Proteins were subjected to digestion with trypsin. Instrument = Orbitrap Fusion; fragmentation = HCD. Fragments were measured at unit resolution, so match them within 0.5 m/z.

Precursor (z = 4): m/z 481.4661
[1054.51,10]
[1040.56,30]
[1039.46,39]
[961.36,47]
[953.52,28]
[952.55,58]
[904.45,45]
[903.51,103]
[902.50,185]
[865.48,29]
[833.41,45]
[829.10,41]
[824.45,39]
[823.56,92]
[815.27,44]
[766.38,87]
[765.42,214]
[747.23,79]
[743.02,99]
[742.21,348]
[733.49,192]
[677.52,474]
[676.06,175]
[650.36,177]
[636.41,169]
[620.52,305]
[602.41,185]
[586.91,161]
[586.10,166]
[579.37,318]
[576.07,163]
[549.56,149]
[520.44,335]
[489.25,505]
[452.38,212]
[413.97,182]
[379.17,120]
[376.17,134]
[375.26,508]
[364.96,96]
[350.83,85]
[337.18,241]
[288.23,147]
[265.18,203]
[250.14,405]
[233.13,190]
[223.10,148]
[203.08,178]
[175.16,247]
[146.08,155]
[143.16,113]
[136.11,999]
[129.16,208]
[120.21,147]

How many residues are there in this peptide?
Its length is 16 residues.

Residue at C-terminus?
The residue is arginine (R).

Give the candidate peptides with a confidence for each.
{"NYYENAEHHDAGFSIR": "confident, 99%"}

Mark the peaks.
175.16  y(1)
288.23  y(2)
375.26  y(3)
579.37  y(5)
650.36  y(6)
765.42  y(7)
902.50  y(8)
1039.46  y(9)
520.44  y(9)(2+)
620.52  y(11)(2+)
413.97  y(11)(3+)
677.52  y(12)(2+)
742.21  y(13)(2+)
823.56  y(14)(2+)
549.56  y(14)(3+)
250.14  a(2)
120.21  F immonium
136.11  Y immonium
376.17  y(3)+i
766.38  y(7)+i
903.51  y(8)+i
1040.56  y(9)+i